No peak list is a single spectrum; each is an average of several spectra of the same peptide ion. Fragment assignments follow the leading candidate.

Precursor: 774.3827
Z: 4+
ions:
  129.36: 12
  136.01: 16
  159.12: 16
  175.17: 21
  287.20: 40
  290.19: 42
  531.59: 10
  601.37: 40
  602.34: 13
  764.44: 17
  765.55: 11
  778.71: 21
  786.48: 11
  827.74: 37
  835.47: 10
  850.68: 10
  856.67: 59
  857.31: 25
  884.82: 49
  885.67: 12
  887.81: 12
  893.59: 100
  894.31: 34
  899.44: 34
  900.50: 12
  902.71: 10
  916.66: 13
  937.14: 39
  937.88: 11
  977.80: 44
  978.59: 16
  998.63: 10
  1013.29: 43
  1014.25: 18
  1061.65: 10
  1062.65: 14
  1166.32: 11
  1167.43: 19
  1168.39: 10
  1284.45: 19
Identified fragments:
175.17 → y1
290.19 → y2
601.37 → y5
764.44 → y6
835.47 → y7
884.82 → y17++
977.80 → y19++
1013.29 → y20++
1167.43 → y24++
778.71 → y24+++
827.74 → y25+++
1284.45 → y26++
856.67 → y26+++
899.44 → y27+++
937.14 → y28+++
998.63 → y30+++
159.12 → b2
287.20 → b3
1166.32 → b25++
136.01 → Imm-Y
602.34 → y5 M+1
Putative IDs:
1. TGQIQSFGGGHAGEPIRPAVGGNAAYPVDDR (confident, 99%)
Modifications: none | Matched intensity: 63% | Bonds covered: 15 of 30

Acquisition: This one is from Zea mays. Fragmentation type: HCD. Low-resolution MS/MS; allow 0.5 m/z on fragment masses.